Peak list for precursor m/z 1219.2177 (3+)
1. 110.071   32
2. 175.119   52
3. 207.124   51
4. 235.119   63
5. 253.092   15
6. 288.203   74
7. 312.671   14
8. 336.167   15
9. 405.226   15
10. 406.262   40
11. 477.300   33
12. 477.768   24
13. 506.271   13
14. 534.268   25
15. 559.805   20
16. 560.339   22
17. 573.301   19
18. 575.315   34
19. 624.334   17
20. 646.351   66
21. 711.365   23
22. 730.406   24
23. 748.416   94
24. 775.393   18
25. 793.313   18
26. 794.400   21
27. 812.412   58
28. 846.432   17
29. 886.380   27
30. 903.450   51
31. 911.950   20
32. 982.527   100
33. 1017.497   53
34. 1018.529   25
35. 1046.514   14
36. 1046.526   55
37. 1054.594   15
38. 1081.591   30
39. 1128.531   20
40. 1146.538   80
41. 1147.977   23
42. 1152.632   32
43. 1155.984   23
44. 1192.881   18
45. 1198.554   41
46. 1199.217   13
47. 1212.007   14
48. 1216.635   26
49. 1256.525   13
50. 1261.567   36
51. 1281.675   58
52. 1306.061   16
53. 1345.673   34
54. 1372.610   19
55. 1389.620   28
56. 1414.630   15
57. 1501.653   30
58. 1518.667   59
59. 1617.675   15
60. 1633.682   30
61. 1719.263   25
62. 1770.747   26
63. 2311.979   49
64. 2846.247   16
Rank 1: [+304.2071]-TAM[+15.9949]STPHVAEPAENEHDEQDENGAEASAELR, secure, 99%
Mods: a TMTpro tag on the N-terminus and oxidation on M3
Elemental formula: C142[13C]7H232N42[15N]2O61S
Calculated mass: 3654.6301 Da
Intensity explained: 78%
Bonds covered: 23 of 30
Protein: Moesin (Msn, P26041)
Protein positions: 465-495
Measured neutral mass: 3654.631 Da
Peak assignments:
- 982.527: b7-CH4SO
- 748.416: b5-CH4SO
- 1146.538: y11
- 288.203: y2
- 646.351: y6
- 235.119: int. PH
- 1518.667: y14
- 812.412: b5
- 1281.675: b10-CH4SO
- 1046.526: b7
- 1017.497: y10
- 175.119: y1
- 207.124: int. PH-CO
- 903.450: y9
- 406.262: b1
- 1261.567: y12
- 1345.673: b10
- 575.315: y5
- 477.300: b2
- 110.071: imm. H
- 1152.632: b9-CH4SO
- 1633.682: y15
- 1501.653: y14-NH3
- 1081.591: b8-CH4SO
- 1389.620: y13
- 1770.747: y16
- 1216.635: b9
- 534.268: int. PHVAE
- 1018.529: a7
- 1155.984: y21 2+
- 711.365: b4
- 560.339: b3-CH4SO
- 794.400: b5-H2O
- 1128.531: y11-H2O
- 573.301: b8 2+
- 775.393: y7
- 624.334: b3
- 846.432: y8
- 253.092: int. HD
- 405.226: int. PHVA
- 336.167: int. TPH
- 1212.007: y22-NH3 2+

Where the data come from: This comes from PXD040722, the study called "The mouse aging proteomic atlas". Species of origin: Mus musculus. The sample: strain: C57BL/6J; genotype: wild type; mixed in run: ages 6, 15, 24 and 30 months. The sample was digested using trypsin. The measurements were made on Orbitrap Fusion Lumos.